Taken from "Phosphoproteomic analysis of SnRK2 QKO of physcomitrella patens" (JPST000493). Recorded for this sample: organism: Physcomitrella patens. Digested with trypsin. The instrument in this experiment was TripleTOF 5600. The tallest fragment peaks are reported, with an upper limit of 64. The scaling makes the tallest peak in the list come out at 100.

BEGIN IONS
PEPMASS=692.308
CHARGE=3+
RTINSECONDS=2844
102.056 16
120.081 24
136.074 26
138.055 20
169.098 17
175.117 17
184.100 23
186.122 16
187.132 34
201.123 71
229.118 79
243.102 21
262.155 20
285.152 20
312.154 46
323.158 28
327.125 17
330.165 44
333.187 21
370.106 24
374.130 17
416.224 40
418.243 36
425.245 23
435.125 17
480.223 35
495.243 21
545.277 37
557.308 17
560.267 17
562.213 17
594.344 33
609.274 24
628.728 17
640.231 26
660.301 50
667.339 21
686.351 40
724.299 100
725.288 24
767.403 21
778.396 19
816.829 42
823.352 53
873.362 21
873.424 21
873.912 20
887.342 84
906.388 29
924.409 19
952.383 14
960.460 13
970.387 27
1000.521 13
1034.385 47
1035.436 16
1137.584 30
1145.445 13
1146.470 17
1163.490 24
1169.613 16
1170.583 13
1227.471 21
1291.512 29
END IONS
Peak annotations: {"175.117": "y1", "262.155": "y2", "333.187": "y3", "480.223": "y4", "609.274": "y5", "724.299": "y6", "887.342": "y7", "1034.385": "y8", "1291.512": "y10", "816.829": "y14^2+", "873.362": "y15^2+", "229.118": "b2", "330.165": "b3", "416.224": "y4-CH4SO", "823.352": "y7-CH4SO", "970.387": "y8-CH4SO", "1145.445": "y9-NH3", "312.154": "b3-H2O", "425.245": "b4-H2O", "667.339": "b7-H2O", "767.403": "b8-NH3", "201.123": "a2", "102.056": "E immonium", "136.074": "Y immonium"}
Best match: DLTLNGAVEQM[+15.9949]YDEM[+15.9949]ASR
Estimated confidence: 0.99
Formula: C84H135N23O34S2
Share of listed intensity explained: 51%
Backbone bonds with an ion: 12 of 17